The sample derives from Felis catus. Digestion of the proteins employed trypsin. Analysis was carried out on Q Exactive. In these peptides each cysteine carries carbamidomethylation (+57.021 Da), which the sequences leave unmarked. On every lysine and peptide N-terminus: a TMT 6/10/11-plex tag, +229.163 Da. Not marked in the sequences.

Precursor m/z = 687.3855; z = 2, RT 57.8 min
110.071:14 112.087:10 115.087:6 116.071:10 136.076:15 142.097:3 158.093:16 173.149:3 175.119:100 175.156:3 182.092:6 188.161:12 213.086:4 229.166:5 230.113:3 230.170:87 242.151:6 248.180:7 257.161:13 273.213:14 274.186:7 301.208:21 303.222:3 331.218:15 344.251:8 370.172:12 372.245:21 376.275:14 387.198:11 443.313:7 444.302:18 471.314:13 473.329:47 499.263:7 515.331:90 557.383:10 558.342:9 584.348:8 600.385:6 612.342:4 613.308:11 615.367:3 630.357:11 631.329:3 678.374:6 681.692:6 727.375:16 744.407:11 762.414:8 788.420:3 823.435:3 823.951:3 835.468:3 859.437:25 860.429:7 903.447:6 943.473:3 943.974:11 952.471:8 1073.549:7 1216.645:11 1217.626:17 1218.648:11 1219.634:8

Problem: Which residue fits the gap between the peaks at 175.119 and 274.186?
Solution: Subtraction gives 99.067, which matches the residue mass of valine (V) (99.068).

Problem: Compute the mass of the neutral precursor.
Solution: Mass (neutral) 1372.756 Da, computed as (m/z − 1.00728) × 2.

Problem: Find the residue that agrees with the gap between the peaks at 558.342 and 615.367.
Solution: The spacing comes out at 57.025. That corresponds to glycine (G), residue mass 57.021.

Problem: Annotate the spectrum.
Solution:
mz,ion
175.119,y1 +R
274.186,y2 +V
515.331,y5 +AGL
630.357,y6 +N(deam)
903.447,y9 +SGE
301.208,b1 +A
372.245,b2 +A
471.314,b3 +V
558.342,b4 +S
615.367,b5 +G
744.407,b6 +E
859.437,b7 +N(deam)
158.093,y1-NH3
257.161,y2-NH3
273.213,a1
344.251,a2
678.374,prec-H2O++
242.151,int. AGL
112.087,imm. R-NH3
230.170,tag ion

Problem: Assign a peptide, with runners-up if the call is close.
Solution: AAVSGEN(deam)AGLVR, 0.99

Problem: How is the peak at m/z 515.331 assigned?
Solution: The peak at m/z 515.331 is y5: the last 5 residues (AGLVR), charge 1+.

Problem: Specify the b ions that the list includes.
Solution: b1, b2, b3, b4, b5, b6 and b7.

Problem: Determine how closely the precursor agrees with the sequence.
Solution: Calc. m/z 687.3829, error +3.7 ppm.

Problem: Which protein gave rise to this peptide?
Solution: Inter-alpha-trypsin inhibitor heavy chain H1 (ITIH1, A0ABI8AD18), residues 125 to 136.